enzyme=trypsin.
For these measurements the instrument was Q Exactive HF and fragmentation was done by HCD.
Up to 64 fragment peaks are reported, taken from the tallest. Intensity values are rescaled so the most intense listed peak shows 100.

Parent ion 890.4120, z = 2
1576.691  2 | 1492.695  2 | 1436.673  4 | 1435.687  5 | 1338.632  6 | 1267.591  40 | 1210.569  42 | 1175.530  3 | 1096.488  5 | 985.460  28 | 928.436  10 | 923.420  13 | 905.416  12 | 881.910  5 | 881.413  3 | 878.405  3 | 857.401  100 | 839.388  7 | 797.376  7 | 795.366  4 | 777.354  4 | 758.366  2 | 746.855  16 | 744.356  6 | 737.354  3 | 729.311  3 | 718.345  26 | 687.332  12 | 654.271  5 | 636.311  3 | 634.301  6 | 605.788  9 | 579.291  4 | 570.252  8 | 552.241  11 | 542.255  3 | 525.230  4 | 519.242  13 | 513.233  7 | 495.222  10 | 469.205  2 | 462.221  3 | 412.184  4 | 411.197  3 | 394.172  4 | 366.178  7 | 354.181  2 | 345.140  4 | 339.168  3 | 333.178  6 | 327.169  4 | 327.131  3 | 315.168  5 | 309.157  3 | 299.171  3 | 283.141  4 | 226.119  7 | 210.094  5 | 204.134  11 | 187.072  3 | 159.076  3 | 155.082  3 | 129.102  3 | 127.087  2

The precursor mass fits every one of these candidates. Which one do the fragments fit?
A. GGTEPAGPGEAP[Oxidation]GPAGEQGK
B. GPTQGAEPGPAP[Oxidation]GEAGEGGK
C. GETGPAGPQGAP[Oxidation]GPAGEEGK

Answer: C

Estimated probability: 90%
Fragment matches:
127.087  int. GP-CO
129.102  y(1)-H2O
155.082  int. GP
159.076  a(2)
187.072  b(2)
204.134  y(2)
226.119  int. PQ
283.141  int. GPQ
315.168  y(3)-H2O
327.131  b(4)-H2O
327.169  int. TGPA
333.178  y(3)
339.168  int. AP[Oxidation]GP
345.140  b(4)
462.221  y(4)
495.222  b(6)-H2O
513.233  b(6)
519.242  y(5)
525.230  int. P[Oxidation]GPAGE
542.255  a(7)
552.241  b(7)-H2O
570.252  b(7)
605.788  y(13)(2+)
634.301  y(14)(2+)
687.332  y(7)
718.345  y(16)(2+)
744.356  y(8)
746.855  y(17)(2+)
777.354  b(9)-H2O
795.366  b(9)
797.376  y(18)(2+)
839.388  y(9)-H2O
857.401  y(9)
881.413  precursor-H2O(2+)
881.910  precursor-H2O(2+) M+1
905.416  b(11)-H2O
923.420  b(11)
928.436  y(10)
985.460  y(11)
1096.488  y(12)-NH3
1210.569  y(13)
1267.591  y(14)
1338.632  y(15)
1435.687  y(16)
1492.695  y(17)
1576.691  b(18)